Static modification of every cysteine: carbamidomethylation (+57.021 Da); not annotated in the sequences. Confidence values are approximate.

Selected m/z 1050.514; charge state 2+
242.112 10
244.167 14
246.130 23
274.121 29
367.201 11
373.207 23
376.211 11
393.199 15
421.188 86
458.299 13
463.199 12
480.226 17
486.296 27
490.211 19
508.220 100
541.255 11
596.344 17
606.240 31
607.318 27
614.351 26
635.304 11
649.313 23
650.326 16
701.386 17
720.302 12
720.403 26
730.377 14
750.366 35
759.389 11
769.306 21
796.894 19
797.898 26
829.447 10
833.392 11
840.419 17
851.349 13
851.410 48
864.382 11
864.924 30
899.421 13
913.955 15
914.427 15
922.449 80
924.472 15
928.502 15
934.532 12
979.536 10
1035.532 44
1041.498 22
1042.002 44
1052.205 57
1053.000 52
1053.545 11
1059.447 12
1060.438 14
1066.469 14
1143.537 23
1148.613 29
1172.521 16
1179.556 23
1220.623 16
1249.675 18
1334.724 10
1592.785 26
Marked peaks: 649.313 (y(7)) | 750.366 (y(8)) | 851.410 (y(9)) | 922.449 (y(10)) | 1035.532 (y(11)) | 1148.613 (y(12)) | 1249.675 (y(13)) | 1592.785 (y(16)) | 796.894 (y(16)++) | 840.419 (y(17)++) | 913.955 (y(18)++) | 274.121 (b(2)) | 421.188 (b(3)) | 508.220 (b(4)) | 720.302 (b(6)) | 851.349 (b(7)) | 833.392 (y(9)-H2O) | 490.211 (b(4)-H2O) | 246.130 (a(2)) | 393.199 (a(3)) | 480.226 (a(4)) | 1041.498 (p-H2O++) | 1042.002 (p-NH3++)
Call: CLFSPDMTLLATTSADGTAK [highly likely, 90%]
PTMs: only the fixed ones; Explained intensity: 50%; Bond coverage: 11 of 19; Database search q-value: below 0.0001; Order taken from the database: C1-L2, P5-D6, S14-K20

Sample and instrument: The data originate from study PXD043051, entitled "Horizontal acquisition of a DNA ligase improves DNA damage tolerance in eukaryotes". Sample organism: Adineta vaga. Experimental condition: material: whole animal soluble protein extract. Protein cleavage by trypsin. Source instrument: timsTOF Pro.